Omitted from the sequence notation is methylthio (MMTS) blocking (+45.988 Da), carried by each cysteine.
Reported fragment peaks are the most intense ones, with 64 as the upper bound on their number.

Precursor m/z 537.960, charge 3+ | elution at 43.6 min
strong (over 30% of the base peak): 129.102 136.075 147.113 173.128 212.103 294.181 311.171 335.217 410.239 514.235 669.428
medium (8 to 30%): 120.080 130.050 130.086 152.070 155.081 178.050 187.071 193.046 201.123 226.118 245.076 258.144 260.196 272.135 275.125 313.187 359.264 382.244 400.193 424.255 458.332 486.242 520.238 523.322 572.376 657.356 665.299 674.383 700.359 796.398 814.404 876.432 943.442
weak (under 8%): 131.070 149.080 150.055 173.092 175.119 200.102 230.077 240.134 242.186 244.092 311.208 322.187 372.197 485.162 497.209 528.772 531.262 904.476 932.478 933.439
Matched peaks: 147.11 y1, 260.20 y2, 359.26 y3, 458.33 y4, 572.38 y5, 669.43 y6, 335.22 y6++, 242.19 b2, 700.36 b7, 814.40 b9, 943.44 b10, 129.10 y1-H2O, 130.09 y1-NH3, 424.26 b4-NH3, 796.40 b9-H2O, 230.08 internal-GDG, 244.09 internal-GGE, 311.17 internal-PNV, 313.19 internal-LAQ, 410.24 internal-PNVV, 523.32 internal-PNVVL
Ranking:
  KLAQSGDGGEPNVVLK	0.99
Calculated monoisotopic mass: 1610.8628 Da
Matched intensity: 48%
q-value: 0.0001
Order not shown by the fragments: K1-L2, A3-D7

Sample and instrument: This sample is of Marchantia polymorpha origin. Enzymatic digestion was performed using trypsin. Instrument: Orbitrap Exploris 480; fragmentation: HCD.